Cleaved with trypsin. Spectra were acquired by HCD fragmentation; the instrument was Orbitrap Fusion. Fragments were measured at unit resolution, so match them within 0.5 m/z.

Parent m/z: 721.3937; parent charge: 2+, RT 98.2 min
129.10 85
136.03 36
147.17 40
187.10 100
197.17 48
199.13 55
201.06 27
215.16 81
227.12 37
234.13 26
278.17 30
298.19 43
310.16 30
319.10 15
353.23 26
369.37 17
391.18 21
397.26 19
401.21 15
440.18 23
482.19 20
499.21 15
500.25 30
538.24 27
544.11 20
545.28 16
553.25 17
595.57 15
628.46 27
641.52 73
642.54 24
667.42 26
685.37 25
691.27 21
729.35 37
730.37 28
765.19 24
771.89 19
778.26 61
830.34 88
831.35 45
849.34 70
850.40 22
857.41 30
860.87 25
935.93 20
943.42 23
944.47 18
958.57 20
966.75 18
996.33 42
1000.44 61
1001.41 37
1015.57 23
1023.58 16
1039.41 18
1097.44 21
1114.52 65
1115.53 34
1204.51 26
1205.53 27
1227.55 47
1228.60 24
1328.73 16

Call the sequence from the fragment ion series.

For the precursor at m/z 721.3937 in charge state 2+, the neutral mass is 1440.773 Da.

y series, C-terminal end first, starting from the mass of water plus a proton (19.018):
y1 147.17: +128.15 = K/Q
y2 278.17: +131.00 = M
y3 391.18: +113.01 = L/I
y4 538.24: +147.06 = F
y5 667.42: +129.18 = E
y6 830.34: +162.92 = Y
y7 943.42: +113.08 = L/I
y8 1000.44: +57.02 = G
y9 1114.52: +114.08 = N
y10 1227.55: +113.03 = L/I
y11 1328.73: +101.18 = T
From the final y ion to the full peptide (MH+): 113.05 = L/I

b ladder from the N-terminus, baseline proton = 1.007:
b2 215.16: +214.15 = a gap that could be D + V, or L/I + T
b 499.21: +284.05 = a gap that could be F + H, or H + M(+15.99), or K/Q + R

The peptide that matches is LTLNGIYEFIMK, with a calculated mass of 1440.769 Da. Telling L from I or K from Q takes more than these masses.

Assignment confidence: near certain
Matched peaks: 187.10 -> a2, 830.34 -> y6, 129.10 -> y1-H2O, 215.16 -> b2, 1114.52 -> y9, 1000.44 -> y8, 197.17 -> b2-H2O, 1227.55 -> y10, 831.35 -> y6 isotope, 147.17 -> y1, 1001.41 -> y8 isotope, 136.03 -> immonium Y, 1115.53 -> y9 isotope, 278.17 -> y2, 310.16 -> b3-H2O, 538.24 -> y4, 667.42 -> y5, 1228.60 -> y10 isotope, 943.42 -> y7, 391.18 -> y3, 482.19 -> b5-NH3, 1328.73 -> y11, 499.21 -> b5